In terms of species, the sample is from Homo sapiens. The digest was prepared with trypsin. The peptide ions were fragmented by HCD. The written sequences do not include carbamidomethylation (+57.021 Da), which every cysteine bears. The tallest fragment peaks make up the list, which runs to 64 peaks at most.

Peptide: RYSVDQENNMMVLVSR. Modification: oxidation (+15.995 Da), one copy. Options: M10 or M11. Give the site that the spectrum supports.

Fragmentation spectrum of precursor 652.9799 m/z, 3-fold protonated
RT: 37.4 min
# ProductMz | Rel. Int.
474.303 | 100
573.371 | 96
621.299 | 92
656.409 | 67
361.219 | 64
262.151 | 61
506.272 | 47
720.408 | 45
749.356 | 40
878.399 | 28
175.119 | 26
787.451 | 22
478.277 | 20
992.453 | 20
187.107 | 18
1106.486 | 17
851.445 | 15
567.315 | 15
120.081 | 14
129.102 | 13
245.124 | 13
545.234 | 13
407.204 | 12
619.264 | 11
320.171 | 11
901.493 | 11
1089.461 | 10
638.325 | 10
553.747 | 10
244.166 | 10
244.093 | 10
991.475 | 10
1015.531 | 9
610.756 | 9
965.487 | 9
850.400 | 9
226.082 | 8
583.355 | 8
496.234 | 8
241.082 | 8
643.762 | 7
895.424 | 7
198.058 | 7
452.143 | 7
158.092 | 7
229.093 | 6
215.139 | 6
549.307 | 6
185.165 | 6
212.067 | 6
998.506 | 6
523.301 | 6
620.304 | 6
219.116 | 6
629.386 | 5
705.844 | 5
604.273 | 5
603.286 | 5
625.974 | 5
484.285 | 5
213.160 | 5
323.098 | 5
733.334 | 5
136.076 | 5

Site assignment: M11 (RYSVDQENNMM[Oxidation]VLVSR). M11 fits b(10) 2+ at 619.264 and y(6) at 720.408; the alternative, M10, fails to.

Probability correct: 99%
Peaks accounted for: {"175.119": "y(1)", "262.151": "y(2)", "361.219": "y(3)", "474.303": "y(4)", "573.371": "y(5)", "720.408": "y(6)", "851.445": "y(7)", "965.487": "y(8)", "320.171": "b(2)", "407.204": "b(3)", "506.272": "b(4)", "621.299": "b(5)", "749.356": "b(6)", "878.399": "b(7)", "1106.486": "b(9)", "553.747": "b(9) 2+", "619.264": "b(10) 2+", "158.092": "y(1)-NH3", "245.124": "y(2)-NH3", "656.409": "y(6)-CH4SO", "787.451": "y(7)-CH4SO", "901.493": "y(8)-CH4SO", "1015.531": "y(9)-CH4SO", "603.286": "b(5)-H2O", "604.273": "b(5)-NH3", "1089.461": "b(9)-NH3", "545.234": "b(9)-NH3 2+", "610.756": "b(10)-NH3 2+", "478.277": "a(4)", "850.400": "a(7)", "185.165": "VL-CO internal", "187.107": "SV internal", "213.160": "VL internal", "229.093": "NN internal", "244.093": "DQ internal", "136.076": "Y immonium"}